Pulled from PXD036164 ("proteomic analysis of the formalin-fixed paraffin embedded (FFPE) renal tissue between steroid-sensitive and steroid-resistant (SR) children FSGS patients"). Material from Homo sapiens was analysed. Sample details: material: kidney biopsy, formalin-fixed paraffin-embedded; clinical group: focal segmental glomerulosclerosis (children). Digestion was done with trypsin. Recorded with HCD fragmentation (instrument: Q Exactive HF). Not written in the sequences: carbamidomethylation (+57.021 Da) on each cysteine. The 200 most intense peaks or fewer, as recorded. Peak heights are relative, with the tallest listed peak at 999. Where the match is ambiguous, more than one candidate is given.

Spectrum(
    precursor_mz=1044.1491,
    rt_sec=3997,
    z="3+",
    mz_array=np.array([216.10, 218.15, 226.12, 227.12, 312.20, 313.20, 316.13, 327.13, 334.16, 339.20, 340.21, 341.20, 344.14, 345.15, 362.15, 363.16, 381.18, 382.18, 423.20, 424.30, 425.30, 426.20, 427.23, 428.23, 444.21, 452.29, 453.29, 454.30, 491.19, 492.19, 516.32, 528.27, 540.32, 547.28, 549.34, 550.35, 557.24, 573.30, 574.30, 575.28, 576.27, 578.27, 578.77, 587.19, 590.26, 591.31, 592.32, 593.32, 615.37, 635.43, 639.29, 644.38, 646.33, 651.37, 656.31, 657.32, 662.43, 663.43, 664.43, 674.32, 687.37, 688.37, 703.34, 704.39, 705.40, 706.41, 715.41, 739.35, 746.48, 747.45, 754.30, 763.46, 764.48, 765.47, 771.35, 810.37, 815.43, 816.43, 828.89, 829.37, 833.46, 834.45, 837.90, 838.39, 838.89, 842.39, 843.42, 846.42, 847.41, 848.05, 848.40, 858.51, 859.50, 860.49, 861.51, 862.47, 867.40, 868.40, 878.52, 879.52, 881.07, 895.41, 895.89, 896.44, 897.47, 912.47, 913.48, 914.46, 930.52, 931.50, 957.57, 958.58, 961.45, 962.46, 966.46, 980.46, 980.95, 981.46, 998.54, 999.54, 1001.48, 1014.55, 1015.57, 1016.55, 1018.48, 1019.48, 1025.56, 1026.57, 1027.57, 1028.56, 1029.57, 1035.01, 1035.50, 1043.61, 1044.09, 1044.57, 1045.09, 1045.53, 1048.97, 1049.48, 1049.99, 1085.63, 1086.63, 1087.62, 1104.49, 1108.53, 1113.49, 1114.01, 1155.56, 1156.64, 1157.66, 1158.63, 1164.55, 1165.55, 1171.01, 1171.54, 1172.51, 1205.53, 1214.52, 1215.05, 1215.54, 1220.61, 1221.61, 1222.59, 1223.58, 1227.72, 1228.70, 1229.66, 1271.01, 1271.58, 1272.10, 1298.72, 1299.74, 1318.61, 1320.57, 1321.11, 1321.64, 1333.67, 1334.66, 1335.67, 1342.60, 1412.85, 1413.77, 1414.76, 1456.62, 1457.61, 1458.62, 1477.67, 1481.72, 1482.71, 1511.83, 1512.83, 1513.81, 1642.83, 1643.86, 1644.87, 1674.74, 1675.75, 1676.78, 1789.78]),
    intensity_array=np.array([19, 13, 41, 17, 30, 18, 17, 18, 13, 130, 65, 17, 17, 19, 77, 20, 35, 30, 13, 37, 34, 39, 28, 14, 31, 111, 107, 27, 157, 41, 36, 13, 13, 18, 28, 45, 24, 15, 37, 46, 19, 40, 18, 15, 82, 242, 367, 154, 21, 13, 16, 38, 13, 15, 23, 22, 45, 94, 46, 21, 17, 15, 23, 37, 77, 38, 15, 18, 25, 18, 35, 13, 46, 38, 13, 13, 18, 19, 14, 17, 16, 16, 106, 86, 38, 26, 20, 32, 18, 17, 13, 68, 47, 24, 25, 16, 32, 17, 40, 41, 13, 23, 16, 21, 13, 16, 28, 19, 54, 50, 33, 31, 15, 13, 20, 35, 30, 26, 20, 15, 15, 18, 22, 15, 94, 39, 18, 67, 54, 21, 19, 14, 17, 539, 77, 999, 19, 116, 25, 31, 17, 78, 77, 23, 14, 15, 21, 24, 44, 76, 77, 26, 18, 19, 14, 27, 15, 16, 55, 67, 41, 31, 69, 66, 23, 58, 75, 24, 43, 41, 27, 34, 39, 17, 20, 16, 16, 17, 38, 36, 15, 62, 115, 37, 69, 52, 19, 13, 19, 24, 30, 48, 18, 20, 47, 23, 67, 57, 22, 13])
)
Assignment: [+27.9949]-FWEVISDEHGIDPTGTYHGDSDLQLDR (80%)
Neutral mass: 3129.425 Da
Ion assignments: a2+ = 334.16 | b2-H2O+ = 344.14 | b2+ = 362.15 | b2+ isotope = 363.16 | b3+ = 491.19 | b3+ isotope = 492.19 | y10++ = 578.27 | y10++ isotope = 578.77 | b4+ = 590.26 | y5+ = 644.38 | b5+ = 703.34 | y15-H2O++ = 828.89 | y15-NH3++ = 829.37 | y15++ = 837.90 | y15++ isotope = 838.39 | y15++ 2nd isotope = 838.89 | y7+ = 846.42 | y16++ = 895.41 | y8+ = 961.45 | y18++ = 980.46 | y9+ = 1018.48 | y9+ isotope = 1019.48 | y19++ = 1048.97 | y19++ isotope = 1049.48 | y20-H2O++ = 1104.49 | y20++ = 1113.49 | y10+ = 1155.56 | y21++ = 1171.01 | y22-H2O++ = 1205.53 | y22++ = 1214.52 | y11+ = 1318.61 | b12+ = 1456.62 | y15+ = 1674.74 | y15+ isotope = 1675.75 | y16+ = 1789.78